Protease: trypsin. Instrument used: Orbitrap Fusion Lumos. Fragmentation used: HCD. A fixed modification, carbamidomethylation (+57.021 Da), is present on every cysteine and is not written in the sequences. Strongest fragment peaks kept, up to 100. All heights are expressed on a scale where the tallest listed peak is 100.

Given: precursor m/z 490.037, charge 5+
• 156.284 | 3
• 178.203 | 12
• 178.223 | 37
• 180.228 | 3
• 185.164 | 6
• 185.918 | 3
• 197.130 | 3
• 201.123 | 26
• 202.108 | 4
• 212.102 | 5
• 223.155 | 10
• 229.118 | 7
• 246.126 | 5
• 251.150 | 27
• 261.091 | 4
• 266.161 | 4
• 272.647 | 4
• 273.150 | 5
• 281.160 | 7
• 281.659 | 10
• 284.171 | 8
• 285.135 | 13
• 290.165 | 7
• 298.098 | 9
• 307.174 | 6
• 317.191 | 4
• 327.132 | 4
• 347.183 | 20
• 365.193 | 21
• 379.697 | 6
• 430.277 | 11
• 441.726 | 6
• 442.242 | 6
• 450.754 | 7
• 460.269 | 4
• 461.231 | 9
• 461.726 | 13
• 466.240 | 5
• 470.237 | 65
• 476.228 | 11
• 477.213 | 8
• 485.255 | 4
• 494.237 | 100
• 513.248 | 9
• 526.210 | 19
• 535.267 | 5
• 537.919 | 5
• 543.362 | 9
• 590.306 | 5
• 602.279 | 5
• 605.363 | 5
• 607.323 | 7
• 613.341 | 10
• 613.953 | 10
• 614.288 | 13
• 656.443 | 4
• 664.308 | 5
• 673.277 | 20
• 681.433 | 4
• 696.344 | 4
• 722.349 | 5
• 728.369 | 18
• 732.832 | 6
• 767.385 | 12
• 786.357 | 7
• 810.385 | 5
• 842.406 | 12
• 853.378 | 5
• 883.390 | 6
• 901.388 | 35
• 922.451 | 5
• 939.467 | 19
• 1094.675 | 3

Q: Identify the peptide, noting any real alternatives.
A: HLNEIDLFHCIDPNDSK(gg)HK, 0.99

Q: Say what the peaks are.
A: 494.24 = b4; 470.24 = y7^2+; 251.15 = b2; 201.12 = internal ID-CO; 365.19 = b3; 347.18 = b3-H2O; 939.47 = y7; 526.21 = internal HCID; 728.37 = y5; 285.14 = internal FH; 614.29 = y14^3+ 13C; 461.73 = y7-NH3^2+; 842.41 = y6; 476.23 = b4-H2O; 613.34 = y4; 613.95 = y14^3+; 223.16 = a2; 513.25 = internal DLFH; 298.10 = internal HC; 461.23 = y7-H2O^2+; 284.17 = y2; 477.21 = b4-NH3; 607.32 = b5; 229.12 = internal ID; 732.83 = y11^2+; 307.17 = y4^2+; 466.24 = a4; 537.92 = y12^3+; 664.31 = y10^2+; 212.10 = internal PN; 722.35 = b6; 266.16 = y2-H2O; 327.13 = internal DPN

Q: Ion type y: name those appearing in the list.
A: y2, y4, y5, y6, y7, y10, y11, y12 and y14.